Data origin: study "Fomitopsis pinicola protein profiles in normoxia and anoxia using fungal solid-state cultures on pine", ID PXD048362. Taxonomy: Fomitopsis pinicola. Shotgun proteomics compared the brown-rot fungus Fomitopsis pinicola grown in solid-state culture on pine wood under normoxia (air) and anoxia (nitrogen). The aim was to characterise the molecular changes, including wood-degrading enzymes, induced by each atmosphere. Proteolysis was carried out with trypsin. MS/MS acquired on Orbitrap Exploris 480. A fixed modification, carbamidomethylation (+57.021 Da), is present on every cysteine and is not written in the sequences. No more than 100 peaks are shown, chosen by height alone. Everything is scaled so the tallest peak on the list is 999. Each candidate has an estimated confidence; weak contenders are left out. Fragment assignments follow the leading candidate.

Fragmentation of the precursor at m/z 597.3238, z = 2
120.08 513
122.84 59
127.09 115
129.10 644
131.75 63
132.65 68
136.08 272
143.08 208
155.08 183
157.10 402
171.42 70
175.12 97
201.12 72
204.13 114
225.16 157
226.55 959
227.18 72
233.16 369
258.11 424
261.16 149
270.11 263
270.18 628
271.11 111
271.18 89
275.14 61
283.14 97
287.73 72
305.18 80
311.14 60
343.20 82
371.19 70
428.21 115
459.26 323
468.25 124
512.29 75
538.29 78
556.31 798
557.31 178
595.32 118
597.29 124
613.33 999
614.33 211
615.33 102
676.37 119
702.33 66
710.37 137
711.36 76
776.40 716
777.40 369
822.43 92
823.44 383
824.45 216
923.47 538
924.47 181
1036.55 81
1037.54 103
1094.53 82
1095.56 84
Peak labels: 129.10 [y1-H2O], 136.08 [imm(Y)], 143.08 [b2], 204.13 [y2], 258.11 [b3], 343.20 [a4], 371.19 [b4], 468.25 [y4], 710.37 [y6], 823.44 [y7], 824.45 [y7 isotope]
Best hit: AADIILETYGK - 0.90
Modified residues: none | Molecular formula: C54H88N12O18 | Calculated monoisotopic mass: 1192.6340 Da | Bonds covered: 6 of 10 | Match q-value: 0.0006 | Protein: Glucose-methanol-choline oxidoreductase N-terminal domain-containing protein (FOMPIDRAFT_158549, S8ER84) | Residues: 542-552 | Observed mass: 1192.633 Da | Order taken from the database: L6-E7, T8-Y9, G10-K11